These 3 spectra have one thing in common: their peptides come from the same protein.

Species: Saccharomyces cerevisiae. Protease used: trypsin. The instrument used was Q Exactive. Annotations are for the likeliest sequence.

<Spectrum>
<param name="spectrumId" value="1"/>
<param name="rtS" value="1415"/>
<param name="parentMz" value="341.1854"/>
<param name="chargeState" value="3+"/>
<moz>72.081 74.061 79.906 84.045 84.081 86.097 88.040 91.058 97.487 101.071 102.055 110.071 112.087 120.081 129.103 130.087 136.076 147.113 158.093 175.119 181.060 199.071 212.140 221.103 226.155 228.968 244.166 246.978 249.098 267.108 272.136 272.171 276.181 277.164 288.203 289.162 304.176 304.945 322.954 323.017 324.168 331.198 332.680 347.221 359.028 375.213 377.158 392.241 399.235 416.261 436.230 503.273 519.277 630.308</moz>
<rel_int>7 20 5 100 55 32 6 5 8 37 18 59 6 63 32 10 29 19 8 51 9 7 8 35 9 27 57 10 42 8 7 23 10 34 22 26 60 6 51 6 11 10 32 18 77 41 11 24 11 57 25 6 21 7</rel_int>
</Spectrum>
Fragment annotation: y1 (147.113); y1++ (74.061); y2 (244.166); y3 (331.198); y5 (519.277); y6++ (324.168); b2 (304.176); b3 (375.213); b4 (503.273); y1-H2O (129.103); y1-NH3 (130.087); y2-H2O (226.155); y6-NH3 (630.308); a2 (276.181); a3 (347.221); imm Q-NH3 (84.045); imm K-NH3 (84.081); imm Q (101.071); imm R-NH3 (112.087); imm F (120.081)
Leading candidate: RFAQSTSPK (prob. 99%)

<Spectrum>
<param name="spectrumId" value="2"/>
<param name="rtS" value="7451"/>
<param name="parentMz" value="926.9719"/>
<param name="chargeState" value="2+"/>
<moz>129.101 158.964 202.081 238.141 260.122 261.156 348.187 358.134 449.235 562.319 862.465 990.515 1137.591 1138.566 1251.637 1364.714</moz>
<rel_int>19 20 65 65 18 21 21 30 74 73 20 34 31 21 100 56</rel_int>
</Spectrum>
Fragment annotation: y2 (261.156); y3 (348.187); y4 (449.235); y5 (562.319); y8 (862.465); y9 (990.515); y10 (1137.591); y11 (1251.637); y12 (1364.714); b2 (202.081); y1-H2O (129.101); b4-H2O (358.134)
Leading candidate: NSSSLLNFQNSVLTSNK (prob. 99%)

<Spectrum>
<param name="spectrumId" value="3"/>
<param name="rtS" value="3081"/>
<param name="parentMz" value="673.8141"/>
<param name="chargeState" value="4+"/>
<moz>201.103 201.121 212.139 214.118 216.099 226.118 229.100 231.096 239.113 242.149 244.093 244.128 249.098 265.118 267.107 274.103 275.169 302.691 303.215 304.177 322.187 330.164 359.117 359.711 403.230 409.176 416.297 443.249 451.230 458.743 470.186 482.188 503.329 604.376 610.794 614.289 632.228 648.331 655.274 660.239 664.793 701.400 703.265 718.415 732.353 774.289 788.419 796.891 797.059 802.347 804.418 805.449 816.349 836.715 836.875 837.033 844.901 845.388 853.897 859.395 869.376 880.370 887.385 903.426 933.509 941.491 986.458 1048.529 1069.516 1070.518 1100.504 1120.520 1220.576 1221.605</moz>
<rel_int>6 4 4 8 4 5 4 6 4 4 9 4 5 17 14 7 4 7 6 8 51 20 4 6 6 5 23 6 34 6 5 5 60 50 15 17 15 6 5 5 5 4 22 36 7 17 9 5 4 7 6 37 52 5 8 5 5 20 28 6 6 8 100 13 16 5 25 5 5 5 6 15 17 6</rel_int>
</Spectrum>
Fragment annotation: y2 (303.215); y3 (416.297); y4 (503.329); y5 (604.376); y5++ (302.691); y6 (718.415); y6++ (359.711); y7 (805.449); y7++ (403.230); y8 (933.509); y9 (1048.529); y11 (1220.576); y11++ (610.794); y13++ (732.353); y15++ (853.897); y16++ (903.426); y22+++ (836.715); b3 (322.187); b4 (451.230); b4++ (226.118); b5 (614.289); b7 (816.349); b8 (887.385); b9 (986.458); b10 (1100.504); b16++ (880.370); y6-NH3 (701.400); y7-NH3 (788.419); y8-NH3++ (458.743); y15-H2O++ (844.901); y15-NH3++ (845.388); b3-H2O (304.177); b8-H2O (869.376); a8 (859.395); internal SL (201.121); internal VN (214.118); internal QS (216.099); internal HE-CO (239.113); internal NE (244.093); internal DK (244.128); internal HE-H2O (249.098); internal HE (267.107); internal SDA (274.103); internal NED (359.117)
Leading candidate: ALHEYSDAVNEDKGDDQSNTSLKR (prob. 99%)

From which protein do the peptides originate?
SRP-independent targeting protein 1 (SND1, Q04007).

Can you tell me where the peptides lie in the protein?
RFAQSTSPK (17-25), ALHEYSDAVNEDKGDDQSNTSLKR (284-307), NSSSLLNFQNSVLTSNK (308-324).

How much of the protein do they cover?
6% coverage, from 50 of 877 residues.